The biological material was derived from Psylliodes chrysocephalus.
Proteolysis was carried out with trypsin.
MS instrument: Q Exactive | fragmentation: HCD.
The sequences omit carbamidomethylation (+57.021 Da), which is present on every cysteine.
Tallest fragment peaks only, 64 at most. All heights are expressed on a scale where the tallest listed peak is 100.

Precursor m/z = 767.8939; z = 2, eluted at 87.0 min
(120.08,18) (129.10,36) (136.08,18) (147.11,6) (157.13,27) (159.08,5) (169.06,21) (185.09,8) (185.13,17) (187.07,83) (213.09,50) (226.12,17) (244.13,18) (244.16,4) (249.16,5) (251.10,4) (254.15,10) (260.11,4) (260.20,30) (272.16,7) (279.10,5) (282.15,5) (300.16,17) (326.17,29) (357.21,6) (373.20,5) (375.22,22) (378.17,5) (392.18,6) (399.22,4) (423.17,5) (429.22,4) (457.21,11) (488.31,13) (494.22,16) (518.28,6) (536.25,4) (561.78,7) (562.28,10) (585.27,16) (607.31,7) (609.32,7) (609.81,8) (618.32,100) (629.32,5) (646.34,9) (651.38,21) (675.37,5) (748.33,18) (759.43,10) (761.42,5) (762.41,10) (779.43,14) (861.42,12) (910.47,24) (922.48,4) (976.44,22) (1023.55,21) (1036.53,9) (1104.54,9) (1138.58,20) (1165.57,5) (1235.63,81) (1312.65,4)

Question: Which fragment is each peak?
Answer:
| m/z | ion |
|---|---|
| 260.20 | y2 |
| 375.22 | y3 |
| 488.31 | y4 |
| 651.38 | y5 |
| 779.43 | y6 |
| 910.47 | y7 |
| 1023.55 | y8 |
| 1138.58 | y9 |
| 1235.63 | y10 |
| 618.32 | y10++ |
| 187.07 | b2 |
| 300.16 | b3 |
| 357.21 | y3-H2O |
| 761.42 | y6-H2O |
| 762.41 | y6-NH3 |
| 609.32 | y10-H2O++ |
| 609.81 | y10-NH3++ |
| 169.06 | b2-H2O |
| 282.15 | b3-H2O |
| 494.22 | b5-H2O |
| 607.31 | b6-H2O |
| 159.08 | a2 |
| 272.16 | a3 |
| 185.09 | internal PD-CO |
| 213.09 | internal PD |
| 244.13 | internal DK |
| 260.11 | internal MQ |
| 326.17 | internal LPD |
| 392.18 | internal YLD |
| 423.17 | internal MQY |
| 457.21 | internal PDLM |
| 536.25 | internal LMQY |
| 585.27 | internal PDLMQ |
| 748.33 | internal PDLMQY |
| 136.08 | imm. Y |

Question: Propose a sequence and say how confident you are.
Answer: EGLPDLMQYLDKL 0.99